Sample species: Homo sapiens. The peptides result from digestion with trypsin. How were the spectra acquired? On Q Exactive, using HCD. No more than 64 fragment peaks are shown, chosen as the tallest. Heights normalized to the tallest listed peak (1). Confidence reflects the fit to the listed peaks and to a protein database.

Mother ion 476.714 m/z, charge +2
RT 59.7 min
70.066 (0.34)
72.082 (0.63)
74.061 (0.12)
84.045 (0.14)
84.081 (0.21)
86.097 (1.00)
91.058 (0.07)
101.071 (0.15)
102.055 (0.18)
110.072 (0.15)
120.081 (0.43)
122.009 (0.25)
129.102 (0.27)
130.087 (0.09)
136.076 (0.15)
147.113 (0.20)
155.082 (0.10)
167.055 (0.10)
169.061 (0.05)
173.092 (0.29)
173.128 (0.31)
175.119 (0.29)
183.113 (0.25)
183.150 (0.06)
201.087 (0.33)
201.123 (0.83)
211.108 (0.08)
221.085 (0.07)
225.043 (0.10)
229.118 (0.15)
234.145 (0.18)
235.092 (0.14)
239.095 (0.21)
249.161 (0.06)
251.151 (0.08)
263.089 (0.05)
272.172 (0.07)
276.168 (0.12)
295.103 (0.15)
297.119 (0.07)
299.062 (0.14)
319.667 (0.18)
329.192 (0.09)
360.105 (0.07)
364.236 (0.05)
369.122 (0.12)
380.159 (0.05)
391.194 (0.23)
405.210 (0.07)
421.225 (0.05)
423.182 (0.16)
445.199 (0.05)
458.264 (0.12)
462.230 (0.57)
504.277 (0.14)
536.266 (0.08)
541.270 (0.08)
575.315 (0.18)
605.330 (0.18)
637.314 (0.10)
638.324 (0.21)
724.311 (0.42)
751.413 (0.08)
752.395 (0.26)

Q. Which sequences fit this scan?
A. EVC[Methylthio]LASER
Certainty: high, 99%
Also possible: none

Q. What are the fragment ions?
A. immonium V 72.08; immonium E-H2O 84.05; immonium L/I 86.10; a1 102.06; y1 175.12; a2 201.12; b2-H2O 211.11; b2 229.12; b3-H2O 360.11; y3 391.19; y4-NH3 445.20; y4 462.23; y5 575.32; y6 724.31
Likely co-fragmented peptide: AEFTVETR (2+), giving b2 201.09; y2 276.17; y3 405.21; y4 504.28; y5 605.33; y6 752.40